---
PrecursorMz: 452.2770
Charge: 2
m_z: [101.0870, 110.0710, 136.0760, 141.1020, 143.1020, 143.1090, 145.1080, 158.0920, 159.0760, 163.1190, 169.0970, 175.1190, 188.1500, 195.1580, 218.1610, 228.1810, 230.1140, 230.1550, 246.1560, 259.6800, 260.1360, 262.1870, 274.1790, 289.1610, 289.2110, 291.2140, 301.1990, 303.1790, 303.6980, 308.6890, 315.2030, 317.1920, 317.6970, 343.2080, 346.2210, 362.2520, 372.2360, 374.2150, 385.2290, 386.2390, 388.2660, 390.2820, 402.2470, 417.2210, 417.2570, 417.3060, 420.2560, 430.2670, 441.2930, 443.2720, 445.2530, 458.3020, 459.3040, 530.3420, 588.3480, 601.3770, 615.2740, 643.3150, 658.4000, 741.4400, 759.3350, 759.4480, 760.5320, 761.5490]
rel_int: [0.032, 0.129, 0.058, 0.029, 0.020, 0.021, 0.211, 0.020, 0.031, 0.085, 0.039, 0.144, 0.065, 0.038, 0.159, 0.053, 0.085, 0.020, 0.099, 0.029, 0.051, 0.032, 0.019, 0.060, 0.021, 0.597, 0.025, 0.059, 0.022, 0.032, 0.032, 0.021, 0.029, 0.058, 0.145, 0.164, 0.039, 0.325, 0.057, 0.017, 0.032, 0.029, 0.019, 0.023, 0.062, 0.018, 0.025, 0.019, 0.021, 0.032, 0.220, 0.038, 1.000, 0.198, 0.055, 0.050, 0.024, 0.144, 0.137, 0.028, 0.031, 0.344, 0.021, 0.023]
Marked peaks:
291.2140	y1+ +K(itraq4)
362.2520	y2+ +A
459.3040	y3+ +P
530.3420	y4+ +A
601.3770	y5+ +A
658.4000	y6+ +G
246.1560	b1+ +(itraq4)-T
303.1790	b2+ +G
374.2150	b3+ +A
445.2530	b4+ +A
441.2930	y3-H2O+
218.1610	a1+
346.2210	a3+
417.2570	a4+
443.2720	precursor-H2O++
141.1020	int. AP-CO
169.0970	int. AP
145.1080	cleaved tag
Call: (itraq4)-TGAAPAK(itraq4)
Assignment confidence: high, 99%
Calculated monoisotopic mass: 902.5429 Da
Share of listed intensity explained: 62%
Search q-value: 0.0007
From protein: Dihydrolipoyllysine-residue succinyltransferase component of 2-oxoglutarate dehydrogenase complex, mitochondrial (Dlst, Q9D2G2)
Observed mass: 902.539 Da

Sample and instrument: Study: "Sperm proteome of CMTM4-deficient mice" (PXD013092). Sample from Mus musculus. The sample: material: sperm; itraq mix: Cmtm4 knockout and wild type. Peptides were generated by digestion with trypsin. What were the spectra measured on? Q Exactive.